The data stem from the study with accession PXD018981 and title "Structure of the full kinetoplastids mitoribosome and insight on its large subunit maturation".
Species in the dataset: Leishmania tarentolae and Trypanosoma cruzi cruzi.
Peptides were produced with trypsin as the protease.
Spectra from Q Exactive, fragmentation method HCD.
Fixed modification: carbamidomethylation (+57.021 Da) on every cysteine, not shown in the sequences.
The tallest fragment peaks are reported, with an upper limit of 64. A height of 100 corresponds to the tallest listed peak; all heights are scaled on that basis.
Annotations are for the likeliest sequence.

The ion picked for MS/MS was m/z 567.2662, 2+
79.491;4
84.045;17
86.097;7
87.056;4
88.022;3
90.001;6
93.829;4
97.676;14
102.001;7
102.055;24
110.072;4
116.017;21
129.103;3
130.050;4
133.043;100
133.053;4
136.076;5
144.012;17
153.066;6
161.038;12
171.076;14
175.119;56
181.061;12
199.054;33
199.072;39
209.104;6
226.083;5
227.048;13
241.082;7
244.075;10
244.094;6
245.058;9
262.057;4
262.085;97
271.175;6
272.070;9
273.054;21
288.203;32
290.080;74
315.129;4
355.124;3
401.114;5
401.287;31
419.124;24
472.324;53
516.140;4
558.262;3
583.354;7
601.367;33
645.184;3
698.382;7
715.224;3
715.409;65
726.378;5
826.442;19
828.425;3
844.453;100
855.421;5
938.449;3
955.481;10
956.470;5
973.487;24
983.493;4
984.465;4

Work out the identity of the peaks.
175.119 y1; 288.203 y2; 401.287 y3; 472.324 y4; 601.367 y5; 715.409 y6; 844.453 y7; 973.487 y8; 290.080 b2; 419.124 b3; 271.175 y2-17; 583.354 y5-18; 698.382 y6-17; 826.442 y7-18; 955.481 y8-18; 956.470 y8-17; 272.070 b2-18; 401.114 b3-18; 516.140 b4-17; 645.184 b5-17; 133.043 a1; 262.085 a2; 558.262 precursor-18^2; 226.083 internal EN-18; 244.094 internal EN; 315.129 internal NEA; 84.045 imm(E-18); 86.097 imm(L/I); 87.056 imm(N); 102.055 imm(E)

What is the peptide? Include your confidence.
CEENEALLR (prob. 99%)

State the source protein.
Mitochondrial RNA binding complex 1 subunit (LtaPh_3327400, A0A640KWS6, Leishmania tarentolae), residues 492 to 500.

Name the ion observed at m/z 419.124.
You are looking at b3 at m/z 419.124, which corresponds to the first 3 residues (CEE), charge 1+.